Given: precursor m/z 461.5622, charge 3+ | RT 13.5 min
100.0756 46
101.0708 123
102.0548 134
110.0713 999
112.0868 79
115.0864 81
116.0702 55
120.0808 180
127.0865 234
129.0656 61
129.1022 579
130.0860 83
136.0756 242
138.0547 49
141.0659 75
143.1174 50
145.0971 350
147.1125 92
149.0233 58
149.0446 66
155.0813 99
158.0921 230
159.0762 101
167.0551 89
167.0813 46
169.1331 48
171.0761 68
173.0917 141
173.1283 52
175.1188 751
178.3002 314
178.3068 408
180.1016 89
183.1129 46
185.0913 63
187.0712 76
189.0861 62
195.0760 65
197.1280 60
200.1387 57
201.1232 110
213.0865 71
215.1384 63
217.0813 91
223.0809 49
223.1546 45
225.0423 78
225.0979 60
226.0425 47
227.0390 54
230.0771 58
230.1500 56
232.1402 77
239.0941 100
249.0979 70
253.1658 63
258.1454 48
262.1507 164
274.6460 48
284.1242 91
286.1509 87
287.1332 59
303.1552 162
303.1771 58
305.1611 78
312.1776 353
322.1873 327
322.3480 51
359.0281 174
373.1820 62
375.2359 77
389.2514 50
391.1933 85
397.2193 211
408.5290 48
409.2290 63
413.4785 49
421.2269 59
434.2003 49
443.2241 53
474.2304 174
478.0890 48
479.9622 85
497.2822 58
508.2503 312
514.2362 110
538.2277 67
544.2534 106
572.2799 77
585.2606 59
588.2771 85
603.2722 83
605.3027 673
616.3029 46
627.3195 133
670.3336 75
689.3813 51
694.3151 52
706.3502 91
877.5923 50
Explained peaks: 175.1188: y1 +R, 322.1873: y2 +F, 508.2503: y4 +GE, 605.3027: y5 +P, 303.1552: y5²⁺, 706.3502: y6 +T, 173.0917: b2 +TA, 158.0921: y1-NH3, 305.1611: y2-NH3, 434.2003: y3-NH3, 588.2771: y5-NH3, 155.0813: b2-H2O, 145.0971: a2, 284.1242: PGE internal, 101.0708: immonium Q, 102.0548: immonium E, 112.0868: immonium R-NH3, 120.0808: immonium F
First choice: TAKM(ox)TQTPGEFR [confident]
Modifications: oxidation on M4 | Chemical formula: C58H95N17O20S | Monoisotopic mass: 1381.6660 Da | Matched intensity: 32% | Cleavages seen: 6 of 11 | Source protein: Tyrosinase copper-binding domain-containing protein (O3P69_004987, A0AAW0UCQ1) | Position in protein: 172-183 | Taxon: Scylla paramamosain | Measured neutral mass: 1381.665 Da | Cleavage: one end was not made by the enzyme

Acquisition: The biological source of the sample is Scylla paramamosain. Label-free proteomics of mud crab gills to study responses to low (5 ppt) and high (33 ppt) salinity compared with 25 ppt control, after 6 hours and 10 days of exposure. Three individuals per group were sampled. The protein sample was treated with trypsin for digestion. Fragment spectra were generated by HCD and measured on Orbitrap Fusion Lumos.